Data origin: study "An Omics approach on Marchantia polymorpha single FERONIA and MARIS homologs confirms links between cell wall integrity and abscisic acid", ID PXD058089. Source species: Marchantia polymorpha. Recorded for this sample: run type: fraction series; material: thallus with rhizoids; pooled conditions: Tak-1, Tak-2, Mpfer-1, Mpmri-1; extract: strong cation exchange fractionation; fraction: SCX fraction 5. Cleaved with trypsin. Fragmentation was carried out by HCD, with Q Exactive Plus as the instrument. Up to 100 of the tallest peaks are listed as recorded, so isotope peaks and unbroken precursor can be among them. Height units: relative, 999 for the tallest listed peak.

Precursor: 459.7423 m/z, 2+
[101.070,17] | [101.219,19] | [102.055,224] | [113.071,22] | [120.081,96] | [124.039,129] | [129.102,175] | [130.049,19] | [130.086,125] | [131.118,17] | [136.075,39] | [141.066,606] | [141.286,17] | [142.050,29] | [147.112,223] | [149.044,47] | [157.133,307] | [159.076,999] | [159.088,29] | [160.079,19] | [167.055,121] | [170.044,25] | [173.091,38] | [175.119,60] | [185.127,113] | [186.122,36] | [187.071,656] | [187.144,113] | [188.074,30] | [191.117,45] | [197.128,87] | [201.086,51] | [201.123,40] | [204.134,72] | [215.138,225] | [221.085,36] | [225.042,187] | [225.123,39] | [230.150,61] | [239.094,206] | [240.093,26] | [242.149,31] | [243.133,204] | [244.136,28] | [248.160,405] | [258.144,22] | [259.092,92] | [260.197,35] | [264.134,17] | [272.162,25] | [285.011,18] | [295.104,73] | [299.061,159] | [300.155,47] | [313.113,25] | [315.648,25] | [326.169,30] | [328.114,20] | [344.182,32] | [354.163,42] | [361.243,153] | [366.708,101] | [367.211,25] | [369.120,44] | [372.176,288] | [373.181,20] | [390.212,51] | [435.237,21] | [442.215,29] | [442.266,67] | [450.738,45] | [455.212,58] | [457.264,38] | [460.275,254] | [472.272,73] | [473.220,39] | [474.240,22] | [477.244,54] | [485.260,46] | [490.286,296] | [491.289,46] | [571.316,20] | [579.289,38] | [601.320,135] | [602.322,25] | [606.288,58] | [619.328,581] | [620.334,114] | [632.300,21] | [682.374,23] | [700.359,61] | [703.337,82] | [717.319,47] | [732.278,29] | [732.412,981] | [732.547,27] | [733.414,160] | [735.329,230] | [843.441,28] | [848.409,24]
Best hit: GELEEITK (confident, 99%)
Modifications: none | Elemental formula: C39H67N9O16 | Mass error: -0.6 ppm | Intensity explained: 63% | Neutral mass: 917.470 Da
What each peak is:
- a2, 159.076
- y6, 732.412
- b2, 187.071
- y5, 619.328
- y2, 248.160
- y4, 490.286
- int(ELE), 372.176
- int(IT), 215.138
- imm E, 102.055
- y1, 147.112
- int(EL), 243.133
- y1-H2O, 129.102
- y6 M+1, 733.414
- y3, 361.243
- y5-H2O, 601.320
- y1-NH3, 130.086
- y5 M+1, 620.334
- int(IT-CO), 187.144
- y6++, 366.708
- int(EE), 259.092
- int(IT-H2O), 197.128
- y4-H2O, 472.272
- y2-H2O, 230.150
- b3, 300.155
- y4 M+1, 491.289
- int(LEEI), 485.260
- p-H2O++, 450.738
- int(ELE-H2O), 354.163
- int(EEIT), 473.220
- int(EL-H2O), 225.123
- int(EIT), 344.182
- b2 M+1, 188.074
- int(EIT-H2O), 326.169
- y7-H2O, 843.441
- int(EL) M+1, 244.136
- y5-H2O M+1, 602.322
- y6++ M+1, 367.211
- a3, 272.162
- int(ELE) M+1, 373.181
- a2 M+1, 160.079
Probable second peptide in the scan: ALEESWGK, charge 2, m/z 460.23; its peaks: b2 185.127, y2 204.134, y3 390.212, y4 477.244, y5 606.288, y6 735.329, y7 848.409